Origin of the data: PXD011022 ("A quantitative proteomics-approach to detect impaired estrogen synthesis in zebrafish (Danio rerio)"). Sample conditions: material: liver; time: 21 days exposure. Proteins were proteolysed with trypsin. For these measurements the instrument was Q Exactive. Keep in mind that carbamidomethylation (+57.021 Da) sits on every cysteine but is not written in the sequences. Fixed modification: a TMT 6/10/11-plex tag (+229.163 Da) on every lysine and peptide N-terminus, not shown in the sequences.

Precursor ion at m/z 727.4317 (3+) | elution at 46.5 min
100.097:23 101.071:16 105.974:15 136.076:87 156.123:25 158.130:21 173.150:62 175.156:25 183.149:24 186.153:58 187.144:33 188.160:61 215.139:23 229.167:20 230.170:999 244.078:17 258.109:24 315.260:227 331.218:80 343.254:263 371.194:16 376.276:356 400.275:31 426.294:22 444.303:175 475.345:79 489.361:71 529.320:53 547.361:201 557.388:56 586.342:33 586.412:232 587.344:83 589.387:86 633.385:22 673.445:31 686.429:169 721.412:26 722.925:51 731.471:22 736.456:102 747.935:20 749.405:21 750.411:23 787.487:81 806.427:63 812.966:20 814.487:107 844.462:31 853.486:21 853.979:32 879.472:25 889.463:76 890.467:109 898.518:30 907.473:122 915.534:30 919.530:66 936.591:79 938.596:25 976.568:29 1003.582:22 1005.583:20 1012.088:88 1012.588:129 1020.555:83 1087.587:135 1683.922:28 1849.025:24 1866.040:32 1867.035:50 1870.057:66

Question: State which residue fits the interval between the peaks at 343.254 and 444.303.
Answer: They sit 101.049 apart, and that matches threonine (T) (residue mass 101.048).

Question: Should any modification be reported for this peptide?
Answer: None.

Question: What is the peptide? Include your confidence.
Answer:
- ITLEQTGDKFNVK - 99%

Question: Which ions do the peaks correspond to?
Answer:
  101.071 immonium Q
  230.170 whole tag
  315.260 a1
  343.254 b1
  371.194 int(LEQ)
  376.276 y1
  426.294 b2-H2O
  444.303 b2
  475.345 y2
  547.361 y5²⁺
  557.388 b3
  589.387 y3
  633.385 y7²⁺
  686.429 b4
  722.925 b9²⁺
  736.456 y4
  747.935 y9²⁺
  814.487 b5
  853.486 b11²⁺
  915.534 b6
  919.530 y12²⁺
  1087.587 b8

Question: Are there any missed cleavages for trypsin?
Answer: No cut occurred after K9, so the count is 1.

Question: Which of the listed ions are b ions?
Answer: b1, b2, b3, b4, b5, b6, b8, b9 and b11.

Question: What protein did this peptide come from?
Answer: Fatty acid-binding protein, intestinal (fabp2, Q8AX65), residues 39 to 51.